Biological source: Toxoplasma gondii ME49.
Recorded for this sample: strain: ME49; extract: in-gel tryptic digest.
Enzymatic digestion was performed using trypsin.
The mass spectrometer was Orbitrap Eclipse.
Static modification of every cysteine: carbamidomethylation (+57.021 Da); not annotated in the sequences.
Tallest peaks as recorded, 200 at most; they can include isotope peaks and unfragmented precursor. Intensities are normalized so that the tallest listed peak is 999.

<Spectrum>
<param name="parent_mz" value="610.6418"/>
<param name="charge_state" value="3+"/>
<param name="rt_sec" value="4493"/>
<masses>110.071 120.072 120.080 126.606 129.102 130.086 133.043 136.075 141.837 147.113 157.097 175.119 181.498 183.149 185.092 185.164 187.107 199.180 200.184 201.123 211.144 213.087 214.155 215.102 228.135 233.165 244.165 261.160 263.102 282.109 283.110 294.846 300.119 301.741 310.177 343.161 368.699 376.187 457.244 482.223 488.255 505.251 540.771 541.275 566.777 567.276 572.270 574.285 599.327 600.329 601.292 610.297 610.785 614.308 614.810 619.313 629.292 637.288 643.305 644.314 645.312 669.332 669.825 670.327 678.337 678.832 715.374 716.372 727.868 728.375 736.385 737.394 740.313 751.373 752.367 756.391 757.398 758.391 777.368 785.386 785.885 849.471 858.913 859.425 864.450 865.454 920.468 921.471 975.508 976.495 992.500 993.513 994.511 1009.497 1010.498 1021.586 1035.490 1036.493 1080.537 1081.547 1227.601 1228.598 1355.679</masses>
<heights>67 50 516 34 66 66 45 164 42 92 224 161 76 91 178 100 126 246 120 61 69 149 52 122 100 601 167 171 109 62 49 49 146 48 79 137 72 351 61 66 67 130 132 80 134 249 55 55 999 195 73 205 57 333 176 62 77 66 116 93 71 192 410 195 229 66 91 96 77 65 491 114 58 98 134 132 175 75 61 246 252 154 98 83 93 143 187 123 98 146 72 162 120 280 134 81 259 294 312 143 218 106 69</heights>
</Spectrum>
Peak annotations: 175.119: y1; 599.327: y5; 736.385: y6; 368.699: y6^2; 849.471: y7; 1009.497: y8; 505.251: y8^2; 1080.537: y9; 540.771: y9^2; 1227.601: y10; 614.308: y10^2; 1355.679: y11; 678.337: y11^2; 727.868: y12^2; 785.386: y13^2; 858.913: y14^2; 261.160: b2; 376.187: b3; 669.825: y11-NH3^2; 457.244: b4-H2O; 233.165: a2; 187.107: int(DV-CO); 215.102: int(DV); 228.135: int(VQ); 263.102: int(FD); 343.161: int(DVQ); 110.071: Imm-H; 120.080: Imm-F; 133.043: Imm-C(cam); 541.275: y9^2 isotope; 600.329: y5 isotope; 614.810: y10^2 isotope; 670.327: y11-NH3^2 isotope; 728.375: y12^2 isotope; 737.394: y6 isotope; 785.885: y13^2 isotope; 1010.498: y8 isotope; 1081.547: y9 isotope; 1228.598: y10 isotope
Candidates:
- LFDVQFACLHPQQAR	99%
Modifications: only the fixed ones; Molecular formula: C82H124N24O22S; Error: -0.4 ppm; Backbone bonds with an ion: 11 of 14; Source protein: RED family protein (TGME49_249360, A0A125YLV9); Residues: 186-200; Observed mass: 1828.904 Da; Residues the ladder does not order: P11-A14